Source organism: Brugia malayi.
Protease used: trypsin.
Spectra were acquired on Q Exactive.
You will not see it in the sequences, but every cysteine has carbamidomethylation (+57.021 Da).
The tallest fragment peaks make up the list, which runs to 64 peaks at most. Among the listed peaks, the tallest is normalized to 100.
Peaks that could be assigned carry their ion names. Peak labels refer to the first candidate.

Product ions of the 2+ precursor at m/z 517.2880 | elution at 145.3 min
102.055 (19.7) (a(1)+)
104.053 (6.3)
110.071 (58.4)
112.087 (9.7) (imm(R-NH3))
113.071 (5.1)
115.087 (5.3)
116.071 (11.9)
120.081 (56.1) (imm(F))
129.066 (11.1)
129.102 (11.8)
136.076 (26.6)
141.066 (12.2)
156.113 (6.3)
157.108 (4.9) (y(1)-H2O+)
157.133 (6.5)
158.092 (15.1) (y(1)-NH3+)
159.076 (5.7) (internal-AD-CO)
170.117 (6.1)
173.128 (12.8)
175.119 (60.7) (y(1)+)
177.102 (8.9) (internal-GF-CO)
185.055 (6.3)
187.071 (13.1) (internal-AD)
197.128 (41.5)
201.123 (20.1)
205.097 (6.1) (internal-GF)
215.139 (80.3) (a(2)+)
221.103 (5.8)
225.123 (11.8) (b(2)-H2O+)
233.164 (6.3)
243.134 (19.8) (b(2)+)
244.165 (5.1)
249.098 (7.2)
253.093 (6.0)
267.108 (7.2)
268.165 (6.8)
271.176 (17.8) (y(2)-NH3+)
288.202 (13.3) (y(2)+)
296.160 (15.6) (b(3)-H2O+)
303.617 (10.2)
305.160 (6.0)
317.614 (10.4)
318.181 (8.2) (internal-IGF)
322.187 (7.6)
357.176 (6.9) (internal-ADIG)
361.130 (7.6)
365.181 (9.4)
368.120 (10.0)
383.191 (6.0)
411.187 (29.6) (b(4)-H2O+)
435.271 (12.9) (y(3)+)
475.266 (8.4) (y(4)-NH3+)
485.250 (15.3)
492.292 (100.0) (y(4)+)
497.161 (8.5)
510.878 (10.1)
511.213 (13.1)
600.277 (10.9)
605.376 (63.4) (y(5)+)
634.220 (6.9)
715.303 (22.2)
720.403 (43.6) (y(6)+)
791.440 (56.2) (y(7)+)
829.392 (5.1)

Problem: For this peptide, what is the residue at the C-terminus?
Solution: R, arginine.

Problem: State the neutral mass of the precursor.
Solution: With 1.00728 as the proton mass, (m/z − 1.00728) × 2 = 1032.561 Da.

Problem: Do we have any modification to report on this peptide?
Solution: Modifications to report: none.

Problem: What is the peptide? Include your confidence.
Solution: ELADIGFLR, 99%

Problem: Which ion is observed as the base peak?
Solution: The peak at m/z 492.292 comes from y(4)+, that is, the last 4 residues (GFLR), charge 1+.

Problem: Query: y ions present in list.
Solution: y1, y2, y3, y4, y5, y6 and y7.

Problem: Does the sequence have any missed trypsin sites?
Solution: No missed cleavages.

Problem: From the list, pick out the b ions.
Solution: b2.